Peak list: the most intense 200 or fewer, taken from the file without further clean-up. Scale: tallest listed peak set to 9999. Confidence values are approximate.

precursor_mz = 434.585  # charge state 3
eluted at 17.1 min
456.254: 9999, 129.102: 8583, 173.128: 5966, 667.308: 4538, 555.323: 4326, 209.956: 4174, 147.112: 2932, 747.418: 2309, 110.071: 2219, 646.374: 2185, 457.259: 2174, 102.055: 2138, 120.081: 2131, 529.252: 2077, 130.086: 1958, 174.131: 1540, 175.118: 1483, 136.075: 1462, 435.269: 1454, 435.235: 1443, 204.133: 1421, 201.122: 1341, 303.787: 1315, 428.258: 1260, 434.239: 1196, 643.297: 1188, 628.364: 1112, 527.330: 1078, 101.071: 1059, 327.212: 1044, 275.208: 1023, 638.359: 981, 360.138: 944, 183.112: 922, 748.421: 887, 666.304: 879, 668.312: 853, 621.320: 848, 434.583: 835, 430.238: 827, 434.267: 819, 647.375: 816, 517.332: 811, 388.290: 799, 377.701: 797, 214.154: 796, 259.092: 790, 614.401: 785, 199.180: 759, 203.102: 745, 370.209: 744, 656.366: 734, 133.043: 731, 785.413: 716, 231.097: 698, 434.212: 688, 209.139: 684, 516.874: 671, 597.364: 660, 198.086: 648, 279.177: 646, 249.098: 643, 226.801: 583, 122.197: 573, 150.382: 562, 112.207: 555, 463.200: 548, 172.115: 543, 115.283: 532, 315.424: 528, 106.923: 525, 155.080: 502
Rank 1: RLGEVTEELKK
Posterior probability: 0.99
Calculated monoisotopic mass: 1300.7351 Da
Matched intensity: 46%
Bonds covered: 8 of 10
Neutral mass: 1300.733 Da
Explained peaks:
y1 +K: 147.112
y2 +K: 275.208
y3 +L: 388.290
y4 +E: 517.332
y5 +E: 646.374
y6 +T: 747.418
b3 +RLG: 327.212
b4 +E: 456.254
b5 +V: 555.323
b6 +T: 656.366
b7 +E: 785.413
y1-H2O: 129.102
y1-NH3: 130.086
y5-H2O: 628.364
b6-H2O: 638.359
a4: 428.258
a5: 527.330
precursor³⁺: 434.583
TEE internal: 360.138
imm E: 102.055
b4+i: 457.259
y5+i: 647.375
y6+i: 748.421

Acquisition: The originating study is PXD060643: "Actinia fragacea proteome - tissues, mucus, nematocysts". The biological source of the sample is Actinia fragacea. Protein cleavage by trypsin. Which instrument and fragmentation? Q Exactive HF and HCD.